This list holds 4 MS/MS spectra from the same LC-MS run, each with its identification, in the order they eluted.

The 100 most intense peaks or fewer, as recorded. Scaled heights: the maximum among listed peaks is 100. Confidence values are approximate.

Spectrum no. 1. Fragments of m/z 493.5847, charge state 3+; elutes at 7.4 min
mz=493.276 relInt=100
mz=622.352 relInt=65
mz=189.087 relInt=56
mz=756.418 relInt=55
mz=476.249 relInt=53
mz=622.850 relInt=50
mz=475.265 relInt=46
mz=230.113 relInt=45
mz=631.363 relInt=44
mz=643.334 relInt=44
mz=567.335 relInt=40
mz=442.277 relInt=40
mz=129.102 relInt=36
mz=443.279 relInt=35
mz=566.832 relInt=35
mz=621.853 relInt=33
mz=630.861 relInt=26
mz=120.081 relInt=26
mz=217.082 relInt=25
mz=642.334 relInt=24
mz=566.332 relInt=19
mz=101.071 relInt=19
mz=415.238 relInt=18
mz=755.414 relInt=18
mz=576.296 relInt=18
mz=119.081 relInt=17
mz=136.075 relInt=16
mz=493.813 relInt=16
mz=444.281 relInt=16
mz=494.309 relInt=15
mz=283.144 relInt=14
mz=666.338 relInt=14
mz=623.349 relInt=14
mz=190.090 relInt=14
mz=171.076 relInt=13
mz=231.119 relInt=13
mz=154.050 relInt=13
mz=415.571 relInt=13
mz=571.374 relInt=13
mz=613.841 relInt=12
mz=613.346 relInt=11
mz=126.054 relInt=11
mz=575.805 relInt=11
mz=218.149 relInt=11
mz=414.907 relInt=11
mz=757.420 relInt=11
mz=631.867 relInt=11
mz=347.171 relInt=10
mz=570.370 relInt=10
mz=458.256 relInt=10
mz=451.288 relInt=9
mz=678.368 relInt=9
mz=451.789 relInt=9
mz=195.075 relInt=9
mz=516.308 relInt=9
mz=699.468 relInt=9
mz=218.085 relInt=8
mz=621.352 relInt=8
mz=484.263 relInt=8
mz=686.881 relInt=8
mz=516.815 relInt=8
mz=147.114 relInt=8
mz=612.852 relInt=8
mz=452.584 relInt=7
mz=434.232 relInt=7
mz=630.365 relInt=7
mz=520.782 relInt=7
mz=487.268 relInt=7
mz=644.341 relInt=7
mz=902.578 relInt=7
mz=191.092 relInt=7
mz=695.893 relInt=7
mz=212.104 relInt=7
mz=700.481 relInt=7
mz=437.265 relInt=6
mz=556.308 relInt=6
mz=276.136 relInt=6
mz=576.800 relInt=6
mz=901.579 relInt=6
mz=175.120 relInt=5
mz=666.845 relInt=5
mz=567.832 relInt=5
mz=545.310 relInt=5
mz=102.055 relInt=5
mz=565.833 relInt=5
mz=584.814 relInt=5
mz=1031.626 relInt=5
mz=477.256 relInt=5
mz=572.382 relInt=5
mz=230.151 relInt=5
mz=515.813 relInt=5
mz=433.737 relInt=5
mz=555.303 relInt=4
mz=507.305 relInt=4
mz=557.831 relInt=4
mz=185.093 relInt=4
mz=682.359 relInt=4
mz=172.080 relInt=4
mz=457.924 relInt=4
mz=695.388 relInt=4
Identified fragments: 147.114 = y1; 218.149 = y2; 545.310 = y5; 682.359 = y6; 520.782 = y9^2; 584.814 = y10^2; 666.338 = y11^2; 129.102 = y1-H2O; 575.805 = y10-H2O^2; 576.296 = y10-NH3^2; 283.144 = a2; 101.071 = Q immonium; 102.055 = E immonium; 120.081 = F immonium; 136.075 = Y immonium; 576.800 = y10-NH3^2 iso1; 666.845 = y11^2 iso1
Proposed peptide: FYQTKEHAQQAK
Estimated confidence: probable
Mass error: +0.6 ppm | Matched intensity: 13% | Observed mass: 1477.732 Da | Order not shown by the fragments: T4-E6, A8-Q10

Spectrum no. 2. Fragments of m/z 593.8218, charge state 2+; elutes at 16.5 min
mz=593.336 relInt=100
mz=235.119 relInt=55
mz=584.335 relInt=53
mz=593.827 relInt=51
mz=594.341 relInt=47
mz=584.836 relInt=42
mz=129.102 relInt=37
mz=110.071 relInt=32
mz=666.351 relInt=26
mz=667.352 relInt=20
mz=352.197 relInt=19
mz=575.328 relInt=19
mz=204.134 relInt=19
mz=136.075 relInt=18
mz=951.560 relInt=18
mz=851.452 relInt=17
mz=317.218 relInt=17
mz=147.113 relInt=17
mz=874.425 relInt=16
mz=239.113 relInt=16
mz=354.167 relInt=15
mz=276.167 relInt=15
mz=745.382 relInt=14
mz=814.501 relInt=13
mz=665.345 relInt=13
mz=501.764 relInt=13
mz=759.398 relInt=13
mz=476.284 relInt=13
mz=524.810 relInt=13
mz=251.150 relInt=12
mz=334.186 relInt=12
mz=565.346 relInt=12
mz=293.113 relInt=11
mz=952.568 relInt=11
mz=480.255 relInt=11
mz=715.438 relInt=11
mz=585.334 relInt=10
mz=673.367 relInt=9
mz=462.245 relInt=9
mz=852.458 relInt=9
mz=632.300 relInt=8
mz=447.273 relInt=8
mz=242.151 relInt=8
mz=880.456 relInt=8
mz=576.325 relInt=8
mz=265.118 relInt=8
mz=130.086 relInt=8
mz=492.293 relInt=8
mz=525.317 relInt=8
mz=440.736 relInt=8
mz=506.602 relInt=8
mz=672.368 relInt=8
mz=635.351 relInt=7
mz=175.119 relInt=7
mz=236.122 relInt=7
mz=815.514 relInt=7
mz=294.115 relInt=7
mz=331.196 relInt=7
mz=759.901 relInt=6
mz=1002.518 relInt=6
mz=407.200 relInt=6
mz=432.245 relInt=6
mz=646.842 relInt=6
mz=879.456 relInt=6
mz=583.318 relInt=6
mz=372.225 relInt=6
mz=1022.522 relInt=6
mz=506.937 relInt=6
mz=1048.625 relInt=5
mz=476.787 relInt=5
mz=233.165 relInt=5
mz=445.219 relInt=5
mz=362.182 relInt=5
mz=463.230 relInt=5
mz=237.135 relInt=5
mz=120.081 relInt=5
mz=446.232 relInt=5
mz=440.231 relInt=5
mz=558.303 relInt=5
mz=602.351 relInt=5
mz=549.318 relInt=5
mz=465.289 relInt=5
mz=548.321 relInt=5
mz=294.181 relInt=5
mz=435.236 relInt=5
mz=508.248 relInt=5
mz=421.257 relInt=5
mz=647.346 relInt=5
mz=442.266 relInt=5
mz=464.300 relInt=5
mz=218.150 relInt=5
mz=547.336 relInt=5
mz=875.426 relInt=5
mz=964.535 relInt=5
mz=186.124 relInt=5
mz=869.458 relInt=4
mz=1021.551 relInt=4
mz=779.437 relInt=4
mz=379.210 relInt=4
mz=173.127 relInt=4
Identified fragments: 175.119 = y1; 446.232 = y4; 632.300 = y6; 745.382 = y7; 874.425 = y8; 1002.518 = y9; 501.764 = y9^2; 558.303 = y10^2; 442.266 = b4; 593.827 = parent^2; 875.426 = y8 iso1
Proposed peptide: ALKELADAAER
Estimated confidence: probable
Mass error: -5.3 ppm | Matched intensity: 11% | Observed mass: 1185.629 Da | Order not shown by the fragments: A6-D7, A8-E10
Another precursor seems to contribute: HPHVLAVDLGK, 2+, precursor 593.34. Ions: 147.113 = y1; 204.134 = y2; 235.119 = b2; 317.218 = y3; 432.245 = y4; 602.351 = y6; 715.438 = y7; 814.501 = y8; 869.458 = b8; 951.560 = y9

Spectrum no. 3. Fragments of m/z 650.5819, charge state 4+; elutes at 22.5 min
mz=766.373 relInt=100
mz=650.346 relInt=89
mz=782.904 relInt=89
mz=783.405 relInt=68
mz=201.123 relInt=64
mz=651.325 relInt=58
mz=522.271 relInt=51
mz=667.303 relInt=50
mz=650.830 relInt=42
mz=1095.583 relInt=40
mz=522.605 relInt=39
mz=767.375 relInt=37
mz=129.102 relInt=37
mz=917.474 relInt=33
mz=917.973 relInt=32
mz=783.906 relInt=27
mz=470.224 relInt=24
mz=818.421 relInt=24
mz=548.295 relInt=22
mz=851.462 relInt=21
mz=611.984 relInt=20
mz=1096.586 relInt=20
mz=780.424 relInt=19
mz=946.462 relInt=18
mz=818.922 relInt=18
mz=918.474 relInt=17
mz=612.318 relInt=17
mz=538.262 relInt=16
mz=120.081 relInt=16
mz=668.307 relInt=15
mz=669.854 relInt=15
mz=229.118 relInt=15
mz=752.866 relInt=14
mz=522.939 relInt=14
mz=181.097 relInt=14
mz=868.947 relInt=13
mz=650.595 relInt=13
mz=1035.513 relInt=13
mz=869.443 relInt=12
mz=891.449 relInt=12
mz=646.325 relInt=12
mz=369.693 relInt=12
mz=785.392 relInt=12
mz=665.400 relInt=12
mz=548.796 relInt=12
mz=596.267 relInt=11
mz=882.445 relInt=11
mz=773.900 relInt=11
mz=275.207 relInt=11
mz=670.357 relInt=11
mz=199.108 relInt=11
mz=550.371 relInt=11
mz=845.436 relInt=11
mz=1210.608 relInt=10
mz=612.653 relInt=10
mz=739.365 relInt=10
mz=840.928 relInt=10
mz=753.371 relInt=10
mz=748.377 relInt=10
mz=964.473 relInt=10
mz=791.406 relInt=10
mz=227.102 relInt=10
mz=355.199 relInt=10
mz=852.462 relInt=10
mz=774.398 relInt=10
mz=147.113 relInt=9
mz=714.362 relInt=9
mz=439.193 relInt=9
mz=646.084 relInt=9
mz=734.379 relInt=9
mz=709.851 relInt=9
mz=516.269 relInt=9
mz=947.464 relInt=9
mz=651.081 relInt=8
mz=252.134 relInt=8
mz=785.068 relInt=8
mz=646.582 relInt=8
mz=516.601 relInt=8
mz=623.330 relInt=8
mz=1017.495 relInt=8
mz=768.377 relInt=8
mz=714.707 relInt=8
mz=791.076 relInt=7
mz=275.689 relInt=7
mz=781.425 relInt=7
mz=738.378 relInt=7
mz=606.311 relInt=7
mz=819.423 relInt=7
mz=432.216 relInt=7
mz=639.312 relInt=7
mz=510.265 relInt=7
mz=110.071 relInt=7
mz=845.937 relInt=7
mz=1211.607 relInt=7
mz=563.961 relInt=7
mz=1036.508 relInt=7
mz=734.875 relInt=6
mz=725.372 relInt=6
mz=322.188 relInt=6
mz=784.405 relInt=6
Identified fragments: 147.113 = y1; 275.207 = y2; 550.371 = y4; 275.689 = y4^2; 665.400 = y5; 780.424 = y6; 851.462 = y7; 1095.583 = y9; 548.295 = y9^2; 1210.608 = y10; 669.854 = y11^2; 734.379 = y12^2; 782.904 = y13^2; 522.271 = y13^3; 818.421 = y14^2; 868.947 = y15^2; 917.474 = y16^2; 611.984 = y16^3; 791.076 = y21^3; 229.118 = b2; 596.267 = b5; 667.303 = b6; 766.373 = b7; 432.216 = b8^2; 964.473 = b9; 1035.513 = b10; 752.866 = b14^2; 129.102 = y1-H2O; 725.372 = y12-H2O^2; 773.900 = y13-H2O^2; 946.462 = b9-H2O; 1017.495 = b10-H2O; 201.123 = a2; 639.312 = a6; 738.378 = a7; 646.084 = parent-H2O^4; 646.325 = parent-NH3^4; 181.097 = PT-H2O internal; 199.108 = PT internal; 227.102 = PE internal; 355.199 = PEK internal; 439.193 = ETHA internal; 470.224 = PEKD internal; 110.071 = H immonium; 120.081 = F immonium; 522.605 = y13^3 iso1; 522.939 = y13^3 iso2; 548.796 = y9^2 iso1; 612.318 = y16^3 iso1; 612.653 = y16^3 iso2; 668.307 = b6 iso1; 670.357 = y11^2 iso1; 734.875 = y12^2 iso1; 753.371 = b14^2 iso1; 767.375 = b7 iso1; 768.377 = b7 iso2; 774.398 = y13-H2O^2 iso1; 781.425 = y6 iso1; 783.405 = y13^2 iso1; 783.906 = y13^2 iso2; 784.405 = y13^2 iso3; 791.406 = y21^3 iso1; 818.922 = y14^2 iso1; 819.423 = y14^2 iso2; 852.462 = y7 iso1; 869.443 = y15^2 iso1; 917.973 = y16^2 iso1; 918.474 = y16^2 iso2; 947.464 = b9-H2O iso1; 1036.508 = b10 iso1; 1096.586 = y9 iso1; 1211.607 = y10 iso1
Proposed peptide: DIETHAVPTAPEKDPFADDFKKK
Estimated confidence: secure
Mass error: +0.7 ppm | Matched intensity: 76% | Observed mass: 2598.298 Da | Order not shown by the fragments: D1-I2, E3-H5, P15-F16, F20-K21

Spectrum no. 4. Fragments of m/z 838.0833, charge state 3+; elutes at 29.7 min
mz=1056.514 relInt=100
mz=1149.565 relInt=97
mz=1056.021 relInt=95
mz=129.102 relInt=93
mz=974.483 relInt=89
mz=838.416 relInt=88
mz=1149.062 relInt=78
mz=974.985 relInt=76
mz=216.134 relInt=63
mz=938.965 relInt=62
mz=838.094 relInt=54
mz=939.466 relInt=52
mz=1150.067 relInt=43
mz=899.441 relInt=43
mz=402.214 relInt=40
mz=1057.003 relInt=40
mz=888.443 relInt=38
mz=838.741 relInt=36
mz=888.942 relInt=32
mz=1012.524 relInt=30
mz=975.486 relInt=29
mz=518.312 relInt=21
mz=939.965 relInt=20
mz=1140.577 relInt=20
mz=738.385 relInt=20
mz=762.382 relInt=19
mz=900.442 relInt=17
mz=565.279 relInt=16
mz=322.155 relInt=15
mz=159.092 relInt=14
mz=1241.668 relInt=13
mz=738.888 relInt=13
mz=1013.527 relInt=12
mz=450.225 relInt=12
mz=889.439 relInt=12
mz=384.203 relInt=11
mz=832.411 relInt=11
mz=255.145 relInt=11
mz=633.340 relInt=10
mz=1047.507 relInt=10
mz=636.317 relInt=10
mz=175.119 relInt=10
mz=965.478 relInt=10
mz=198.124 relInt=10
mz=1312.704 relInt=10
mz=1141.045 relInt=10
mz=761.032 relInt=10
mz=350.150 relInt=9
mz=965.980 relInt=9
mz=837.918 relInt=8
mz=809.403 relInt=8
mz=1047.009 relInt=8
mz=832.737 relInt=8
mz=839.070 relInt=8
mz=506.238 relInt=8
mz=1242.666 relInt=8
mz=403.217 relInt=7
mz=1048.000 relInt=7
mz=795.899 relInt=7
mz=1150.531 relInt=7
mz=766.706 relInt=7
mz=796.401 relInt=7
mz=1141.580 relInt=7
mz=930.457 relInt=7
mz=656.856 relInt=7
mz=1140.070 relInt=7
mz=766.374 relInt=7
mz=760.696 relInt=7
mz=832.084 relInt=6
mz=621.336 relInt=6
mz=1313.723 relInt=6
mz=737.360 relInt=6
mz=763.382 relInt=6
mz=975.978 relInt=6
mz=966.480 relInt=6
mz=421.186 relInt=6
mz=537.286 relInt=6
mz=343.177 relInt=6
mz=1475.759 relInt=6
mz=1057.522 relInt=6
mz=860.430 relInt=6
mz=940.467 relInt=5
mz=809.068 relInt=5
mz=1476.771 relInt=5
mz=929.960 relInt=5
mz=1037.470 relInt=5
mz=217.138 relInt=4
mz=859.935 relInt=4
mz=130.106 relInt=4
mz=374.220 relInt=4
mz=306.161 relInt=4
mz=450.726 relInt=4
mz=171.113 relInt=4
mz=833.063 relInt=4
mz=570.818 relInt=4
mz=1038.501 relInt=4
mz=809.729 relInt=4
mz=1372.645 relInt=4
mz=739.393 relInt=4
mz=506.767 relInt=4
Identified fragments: 175.119 = y1; 306.161 = y2; 518.312 = y4; 633.340 = y5; 762.382 = y6; 899.441 = y7; 450.225 = y7^2; 1012.524 = y8; 506.767 = y8^2; 570.818 = y9^2; 1241.668 = y10; 621.336 = y10^2; 1312.704 = y11; 656.856 = y11^2; 1475.759 = y12; 738.385 = y12^2; 795.899 = y13^2; 859.935 = y14^2; 888.443 = y15^2; 938.965 = y16^2; 974.483 = y17^2; 1056.021 = y18^2; 1149.062 = y19^2; 766.374 = y19^3; 809.068 = y20^3; 216.134 = b2; 402.214 = b3; 565.279 = b4; 636.317 = b5; 737.360 = b6; 1037.470 = b9; 929.960 = y16-H2O^2; 930.457 = y16-NH3^2; 965.478 = y17-H2O^2; 1047.009 = y18-H2O^2; 198.124 = b2-H2O; 384.203 = b3-H2O; 374.220 = a3; 537.286 = a4; 832.084 = parent-H2O^3; 322.155 = WY-CO internal; 350.150 = WY internal; 421.186 = WYA internal; 159.092 = W immonium; 217.138 = b2 iso1; 403.217 = b3 iso1; 450.726 = y7^2 iso1; 738.888 = y12^2 iso1; 739.393 = y12^2 iso2; 763.382 = y6 iso1; 766.706 = y19^3 iso1; 796.401 = y13^2 iso1; 809.403 = y20^3 iso1; 860.430 = y14^2 iso1; 888.942 = y15^2 iso1; 889.439 = y15^2 iso2; 900.442 = y7 iso1; 939.466 = y16^2 iso1; 939.965 = y16^2 iso2; 940.467 = y16^2 iso3; 965.980 = y17-H2O^2 iso1; 966.480 = y17-H2O^2 iso2; 974.985 = y17^2 iso1; 975.486 = y17^2 iso2; 1013.527 = y8 iso1; 1047.507 = y18-H2O^2 iso1; 1048.000 = y18-H2O^2 iso2; 1056.514 = y18^2 iso1; 1149.565 = y19^2 iso1; 1150.067 = y19^2 iso2; 1242.666 = y10 iso1; 1476.771 = y12 iso1
Proposed peptide: SKWYATGQDYATKLHEDLVMR
Estimated confidence: secure
Mass error: +2.6 ppm | Matched intensity: 75% | Observed mass: 2511.228 Da | Order not shown by the fragments: L18-V19

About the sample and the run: Sample: Akkermansia muciniphila ATCC BAA-835. The study examines how the gut bacterium Akkermansia muciniphila MucT adapts at the proteome level to dietary proanthocyanidins, with attention to iron acquisition and xenosiderophore uptake. Cultures were grown in basal medium with cranberry PACs, grape skin PACs, urolithin A or a vehicle control, in triplicate, and harvested after 12 and 21 hours. Recorded for this sample: strain: MucT (ATCC BAA-835); material: cells; medium: basal medium; treatment: vehicle control; time: 12 h. The digest was prepared with trypsin. MS2 spectra: HCD, acquired on Orbitrap Exploris 480.